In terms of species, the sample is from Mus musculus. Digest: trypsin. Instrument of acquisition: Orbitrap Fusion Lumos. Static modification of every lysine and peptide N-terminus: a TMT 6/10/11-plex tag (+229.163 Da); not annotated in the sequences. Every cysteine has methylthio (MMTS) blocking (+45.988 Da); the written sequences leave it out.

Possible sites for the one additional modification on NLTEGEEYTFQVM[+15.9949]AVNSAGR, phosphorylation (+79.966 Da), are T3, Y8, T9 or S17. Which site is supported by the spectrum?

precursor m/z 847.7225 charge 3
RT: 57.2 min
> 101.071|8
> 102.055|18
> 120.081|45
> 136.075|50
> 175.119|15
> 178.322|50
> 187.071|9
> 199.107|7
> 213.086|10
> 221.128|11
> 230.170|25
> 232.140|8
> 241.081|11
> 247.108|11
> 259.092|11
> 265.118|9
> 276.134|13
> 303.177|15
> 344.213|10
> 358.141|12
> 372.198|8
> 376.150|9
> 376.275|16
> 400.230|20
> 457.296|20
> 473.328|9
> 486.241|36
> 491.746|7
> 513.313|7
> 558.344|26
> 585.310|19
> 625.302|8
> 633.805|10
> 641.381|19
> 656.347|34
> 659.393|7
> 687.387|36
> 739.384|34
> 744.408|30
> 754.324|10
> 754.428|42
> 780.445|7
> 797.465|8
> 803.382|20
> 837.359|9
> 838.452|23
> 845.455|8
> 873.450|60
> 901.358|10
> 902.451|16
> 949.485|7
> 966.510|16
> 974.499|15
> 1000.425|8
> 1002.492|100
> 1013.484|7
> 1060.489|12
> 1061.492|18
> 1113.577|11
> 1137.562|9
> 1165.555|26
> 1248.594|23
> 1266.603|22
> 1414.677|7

Localization to S17 is in line with y_7+ at 754.324, y_8+ at 901.358 and b_9+ at 1266.603; localization to T9 is not. Compatible with y_7+ at 754.324, b_8+ at 1165.555 and b_9+ at 1266.603: S17. Not compatible: Y8. Localization to S17 is in line with b_4+ at 687.387, b_6+ at 873.450 and b_7+ at 1002.492; localization to T3 is not. The answer is S17, corresponding to NLTEGEEYTFQVM[+15.9949]AVNS[+79.9663]AGR.

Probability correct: 99%
Labelled peaks: 175.119: y_1+, 232.140: y_2+, 303.177: y_3+, 754.324: y_7+, 901.358: y_8+, 1000.425: y_9+, 344.213: b_1+, 457.296: b_2+, 558.344: b_3+, 687.387: b_4+, 744.408: b_5+, 873.450: b_6+, 1002.492: b_7+, 1165.555: b_8+, 1266.603: b_9+, 372.198: y_4-H3PO4+, 486.241: y_5-H3PO4+, 585.310: y_6-H3PO4+, 656.347: y_7-H3PO4+, 803.382: y_8-H3PO4+, 837.359: y_8-CH4SO+, 902.451: y_9-H3PO4+, 1248.594: b_9-H2O+, 659.393: a_4+, 845.455: a_6+, 974.499: a_7+, 1137.562: a_8+, 187.071: int EG, 241.081: int EE-H2O, 247.108: int YT-H2O, 259.092: int EE, 265.118: int YT, 276.134: int FQ, 101.071: Q immonium, 102.055: E immonium, 120.081: F immonium, 136.075: Y immonium, 230.170: cleaved tag